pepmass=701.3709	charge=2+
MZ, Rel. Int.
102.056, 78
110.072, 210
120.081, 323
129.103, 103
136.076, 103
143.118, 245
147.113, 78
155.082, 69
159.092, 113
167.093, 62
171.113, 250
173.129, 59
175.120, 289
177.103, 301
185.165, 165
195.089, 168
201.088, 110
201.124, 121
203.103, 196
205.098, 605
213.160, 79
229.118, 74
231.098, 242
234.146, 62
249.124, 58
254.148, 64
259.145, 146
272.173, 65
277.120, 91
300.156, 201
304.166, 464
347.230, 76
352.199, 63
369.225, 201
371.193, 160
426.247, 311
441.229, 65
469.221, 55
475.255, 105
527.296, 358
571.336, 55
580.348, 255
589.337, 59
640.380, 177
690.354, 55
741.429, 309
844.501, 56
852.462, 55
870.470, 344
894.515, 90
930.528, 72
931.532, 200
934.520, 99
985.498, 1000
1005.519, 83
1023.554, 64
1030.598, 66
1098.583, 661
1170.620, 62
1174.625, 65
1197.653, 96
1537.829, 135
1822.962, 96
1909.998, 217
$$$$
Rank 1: GFVIDETITGPPR
Assignment confidence: very strong, 99%
Formula: C63H100N16O20
Calculated monoisotopic mass: 1400.7300 Da
Backbone bonds with an ion: 11 of 12
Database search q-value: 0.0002
Taxon: Streptomyces rimosus
Precursor neutral mass: 1400.727 Da
Order not shown by the fragments: G1-F2
Fragment matches:
175.120	y1
272.173	y2
369.225	y3
426.247	y4
527.296	y5
640.380	y6
741.429	y7
870.470	y8
985.498	y9
1098.583	y10
1197.653	y11
205.098	b2
304.166	b3
352.199	y3-NH3
852.462	y8-H2O
177.103	a2
155.082	GP internal
185.165	VI-CO internal
201.124	ID-CO internal
203.103	ET-CO internal
213.160	VI internal
229.118	ID internal
231.098	ET internal
475.255	FVID internal
102.056	imm(E)
120.081	imm(F)

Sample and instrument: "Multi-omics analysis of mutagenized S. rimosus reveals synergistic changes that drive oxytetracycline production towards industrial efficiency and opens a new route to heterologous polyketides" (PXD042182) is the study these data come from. The specimen is from Streptomyces rimosus subsp. rimosus. Sample details: material: cells. enzyme=trypsin. MS/MS acquired on Q Exactive HF. Multiply charged fragments may be listed at their singly charged m/z, since the data were charge-deconvoluted.